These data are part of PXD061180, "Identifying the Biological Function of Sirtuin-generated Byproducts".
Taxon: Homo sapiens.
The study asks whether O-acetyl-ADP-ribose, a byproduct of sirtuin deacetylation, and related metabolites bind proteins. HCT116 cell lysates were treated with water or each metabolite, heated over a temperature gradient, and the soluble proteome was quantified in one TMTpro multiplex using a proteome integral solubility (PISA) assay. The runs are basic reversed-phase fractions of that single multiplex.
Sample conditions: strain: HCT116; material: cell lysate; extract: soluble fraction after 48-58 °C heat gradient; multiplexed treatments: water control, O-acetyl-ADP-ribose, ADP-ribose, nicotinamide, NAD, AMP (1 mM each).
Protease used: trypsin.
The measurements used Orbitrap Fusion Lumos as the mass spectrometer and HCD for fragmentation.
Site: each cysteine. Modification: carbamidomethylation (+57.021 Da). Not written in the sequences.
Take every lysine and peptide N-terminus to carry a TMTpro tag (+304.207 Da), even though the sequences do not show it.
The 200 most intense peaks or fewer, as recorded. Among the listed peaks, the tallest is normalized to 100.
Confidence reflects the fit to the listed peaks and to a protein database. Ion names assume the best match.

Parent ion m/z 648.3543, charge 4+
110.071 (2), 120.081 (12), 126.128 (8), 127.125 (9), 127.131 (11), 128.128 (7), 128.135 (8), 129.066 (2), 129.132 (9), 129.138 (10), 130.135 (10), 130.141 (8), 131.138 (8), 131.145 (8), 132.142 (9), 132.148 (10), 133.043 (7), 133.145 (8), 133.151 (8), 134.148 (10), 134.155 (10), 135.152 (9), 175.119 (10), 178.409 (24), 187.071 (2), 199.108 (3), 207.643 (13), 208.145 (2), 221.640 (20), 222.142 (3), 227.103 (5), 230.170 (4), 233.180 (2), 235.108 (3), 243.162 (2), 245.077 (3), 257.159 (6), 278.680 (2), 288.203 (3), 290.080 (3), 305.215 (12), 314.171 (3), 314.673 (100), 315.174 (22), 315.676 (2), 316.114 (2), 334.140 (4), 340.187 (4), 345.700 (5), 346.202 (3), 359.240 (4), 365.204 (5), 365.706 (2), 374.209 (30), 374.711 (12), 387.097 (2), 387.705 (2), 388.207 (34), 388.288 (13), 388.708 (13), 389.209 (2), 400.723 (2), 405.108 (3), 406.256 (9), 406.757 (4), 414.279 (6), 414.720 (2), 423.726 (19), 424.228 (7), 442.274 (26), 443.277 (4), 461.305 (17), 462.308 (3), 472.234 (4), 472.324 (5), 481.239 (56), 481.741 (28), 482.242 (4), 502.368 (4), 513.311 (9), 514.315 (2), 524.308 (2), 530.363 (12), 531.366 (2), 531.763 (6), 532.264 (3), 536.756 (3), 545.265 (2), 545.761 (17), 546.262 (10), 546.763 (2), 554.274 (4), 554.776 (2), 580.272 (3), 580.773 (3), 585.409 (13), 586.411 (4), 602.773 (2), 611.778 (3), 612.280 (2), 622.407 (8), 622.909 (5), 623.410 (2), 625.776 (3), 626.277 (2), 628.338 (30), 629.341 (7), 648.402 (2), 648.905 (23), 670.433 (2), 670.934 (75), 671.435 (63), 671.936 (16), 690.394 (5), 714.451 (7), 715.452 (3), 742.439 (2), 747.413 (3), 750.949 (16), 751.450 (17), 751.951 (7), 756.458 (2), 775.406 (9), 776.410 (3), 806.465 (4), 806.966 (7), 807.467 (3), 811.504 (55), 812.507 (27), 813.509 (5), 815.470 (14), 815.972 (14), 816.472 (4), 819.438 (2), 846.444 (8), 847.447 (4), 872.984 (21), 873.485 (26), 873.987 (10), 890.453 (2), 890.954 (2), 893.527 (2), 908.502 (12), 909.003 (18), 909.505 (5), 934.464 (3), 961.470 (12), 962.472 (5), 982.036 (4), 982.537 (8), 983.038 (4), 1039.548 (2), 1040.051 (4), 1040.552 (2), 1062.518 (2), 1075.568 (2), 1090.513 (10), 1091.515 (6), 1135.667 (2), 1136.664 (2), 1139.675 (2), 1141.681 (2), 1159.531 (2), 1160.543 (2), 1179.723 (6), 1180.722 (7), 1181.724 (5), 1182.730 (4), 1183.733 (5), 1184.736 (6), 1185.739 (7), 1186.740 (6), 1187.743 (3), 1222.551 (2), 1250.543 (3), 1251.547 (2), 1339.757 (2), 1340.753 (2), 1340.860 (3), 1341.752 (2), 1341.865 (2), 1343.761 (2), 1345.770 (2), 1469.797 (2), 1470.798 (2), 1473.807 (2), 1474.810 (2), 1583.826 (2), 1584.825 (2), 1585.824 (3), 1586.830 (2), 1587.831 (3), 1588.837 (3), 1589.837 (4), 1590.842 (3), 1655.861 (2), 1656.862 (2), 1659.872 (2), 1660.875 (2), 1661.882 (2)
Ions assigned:
| m/z | ion |
|---|---|
| 110.07 | H immonium |
| 120.08 | F immonium |
| 126.13 | reporter ion |
| 127.13 | reporter ion |
| 127.13 | reporter ion |
| 128.13 | reporter ion |
| 128.14 | reporter ion |
| 129.13 | reporter ion |
| 129.14 | reporter ion |
| 130.14 | reporter ion |
| 130.14 | reporter ion |
| 131.14 | reporter ion |
| 131.15 | reporter ion |
| 132.14 | reporter ion |
| 132.15 | reporter ion |
| 133.04 | C(cam) immonium |
| 133.15 | reporter ion |
| 133.15 | reporter ion |
| 134.15 | reporter ion |
| 134.16 | reporter ion |
| 135.15 | reporter ion |
| 175.12 | y1 |
| 187.07 | int AD |
| 199.11 | int PE-CO |
| 221.64 | b1²⁺ |
| 222.14 | b1²⁺ iso1 |
| 227.10 | int PE |
| 245.08 | int DE |
| 257.16 | b2²⁺ |
| 288.20 | y2 |
| 290.08 | int EC |
| 305.22 | tag ion |
| 314.67 | b3²⁺ |
| 315.17 | b3²⁺ iso1 |
| 315.68 | b3²⁺ iso2 |
| 316.11 | int ADE |
| 334.14 | int ADF |
| 340.19 | int PEL |
| 359.24 | y3 |
| 387.10 | int DEC-H2O |
| 388.21 | b4²⁺ |
| 388.71 | b4²⁺ iso1 |
| 389.21 | b4²⁺ iso2 |
| 405.11 | int DEC |
| 406.26 | y7²⁺ |
| 406.76 | y7²⁺ iso1 |
| 414.28 | a1 |
| 414.72 | b5-H2O²⁺ |
| 423.73 | b5²⁺ |
| 424.23 | b5²⁺ iso1 |
| 442.27 | b1 |
| 443.28 | b1 iso1 |
| 472.23 | b6-H2O²⁺ |
| 472.32 | y4 |
| 481.24 | b6²⁺ |
| 481.74 | b6²⁺ iso1 |
| 482.24 | b6²⁺ iso2 |
| 502.37 | int PK-CO |
| 513.31 | b2 |
| 514.32 | b2 iso1 |
| 524.31 | int PELLA |
| 530.36 | int PK |
| 531.37 | int PK iso1 |
| 536.76 | b7-H2O²⁺ |
| 545.76 | b7²⁺ |
| 546.26 | b7²⁺ iso1 |
| 546.76 | b7²⁺ iso2 |
| 585.41 | y5 |
| 586.41 | y5 iso1 |
| 622.41 | y8²⁺ |
| 622.91 | y8²⁺ iso1 |
| 623.41 | y8²⁺ iso2 |
| 625.78 | b8²⁺ |
| 626.28 | b8²⁺ iso1 |
| 628.34 | b3 |
| 629.34 | b3 iso1 |
| 670.93 | y9²⁺ |
| 671.44 | y9²⁺ iso1 |
| 671.94 | y9²⁺ iso2 |
| 690.39 | int CPK |
| 714.45 | y6 |
| 715.45 | y6 iso1 |
| 742.44 | y10-NH3²⁺ |
| 747.41 | a4 |
| 750.95 | y10²⁺ |
| 751.45 | y10²⁺ iso1 |
| 751.95 | y10²⁺ iso2 |
| 756.46 | int PKPE |
| 775.41 | b4 |
| 776.41 | b4 iso1 |
| 806.47 | y11-H2O²⁺ |
| 806.97 | y11-H2O²⁺ iso1 |
| 807.47 | y11-H2O²⁺ iso2 |
| 811.50 | y7 |
| 812.51 | y7 iso1 |
| 813.51 | y7 iso2 |
| 815.47 | y11²⁺ |
| 815.97 | y11²⁺ iso1 |
| 816.47 | y11²⁺ iso2 |
| 819.44 | int ECPK |
| 846.44 | b5 |
| 847.45 | b5 iso1 |
| 872.98 | y12²⁺ |
| 873.49 | y12²⁺ iso1 |
| 873.99 | y12²⁺ iso2 |
| 890.45 | b10²⁺ |
| 890.95 | b10²⁺ iso1 |
| 908.50 | y13²⁺ |
| 909.00 | y13²⁺ iso1 |
| 909.51 | y13²⁺ iso2 |
| 961.47 | b6 |
| 962.47 | b6 iso1 |
| 982.04 | y14²⁺ |
| 982.54 | y14²⁺ iso1 |
| 983.04 | y14²⁺ iso2 |
| 1039.55 | y15²⁺ |
| 1040.05 | y15²⁺ iso1 |
| 1040.55 | y15²⁺ iso2 |
| 1062.52 | a7 |
| 1090.51 | b7 |
| 1091.52 | b7 iso1 |
| 1222.55 | a8 |
| 1250.54 | b8 |
| 1251.55 | b8 iso1 |
| 1340.86 | y9 |
| 1341.87 | y9 iso1 |
First choice: HADFADECPKPELLAIR (prob. 0.99)
Elemental formula: C103[13C]14H186N26[15N]4O33S; Taxon: Homo sapiens; Precursor neutral mass: 2589.388 Da; Peptide ends: one end was not made by the enzyme